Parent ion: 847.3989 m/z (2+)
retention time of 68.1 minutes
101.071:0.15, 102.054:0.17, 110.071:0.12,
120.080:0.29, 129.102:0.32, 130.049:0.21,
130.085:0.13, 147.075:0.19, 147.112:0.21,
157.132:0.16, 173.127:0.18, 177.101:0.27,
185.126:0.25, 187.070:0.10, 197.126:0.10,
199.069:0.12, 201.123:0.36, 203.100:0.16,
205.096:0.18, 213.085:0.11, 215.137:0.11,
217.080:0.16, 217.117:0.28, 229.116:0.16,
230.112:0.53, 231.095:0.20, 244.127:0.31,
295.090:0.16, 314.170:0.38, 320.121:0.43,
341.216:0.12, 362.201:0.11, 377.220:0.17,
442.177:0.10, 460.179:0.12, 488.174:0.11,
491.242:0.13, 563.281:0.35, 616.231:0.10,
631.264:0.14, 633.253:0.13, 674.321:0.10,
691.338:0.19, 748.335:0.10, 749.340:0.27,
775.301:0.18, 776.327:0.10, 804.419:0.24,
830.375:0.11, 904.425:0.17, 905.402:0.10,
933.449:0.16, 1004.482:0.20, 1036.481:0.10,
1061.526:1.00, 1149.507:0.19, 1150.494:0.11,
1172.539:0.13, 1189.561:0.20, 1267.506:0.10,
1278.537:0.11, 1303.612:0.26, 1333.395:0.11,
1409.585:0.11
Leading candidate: GFDANQGAELQGEMVK
Confidence: very strong, 99%
Other candidates: none
Molecular formula: C71H112N20O26S; Theoretical neutral mass: 1692.7777 Da; Precursor error: +3.3 ppm; Explained intensity: 47%; Cleavages seen: 12 of 15; Species: Blautia producta; Cleavage: one end was not made by the enzyme; Residues the ladder does not order: G1-F2, G12-E13, M14-V15
Explained peaks: [(101.071, "imm(Q)"), (102.054, "imm(E)"), (120.080, "imm(F)"), (129.102, "y1-H2O"), (130.085, "y1-NH3"), (147.112, "y1"), (177.101, "a2"), (205.096, "b2"), (314.170, "internal-AEL"), (320.121, "b3"), (377.220, "y3"), (488.174, "b5-NH3"), (563.281, "y5"), (616.231, "b6-NH3"), (633.253, "b6"), (674.321, "y6-NH3"), (691.338, "y6"), (804.419, "y7"), (933.449, "y8"), (1004.482, "y9"), (1061.526, "y10"), (1172.539, "y11-NH3"), (1189.561, "y11"), (1303.612, "y12")]

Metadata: The sample was sourced from Blautia producta ATCC 27340 = DSM 2950. Conditions of this sample: strain: DSM 2950; genome: CP039126; material: cells; time: exponential phase; medium: YCFA; extract: low-molecular-weight fraction, basic depletion (ACN/TEAB). The proteins were cleaved with trypsin. MS2 fragmentation method: HCD.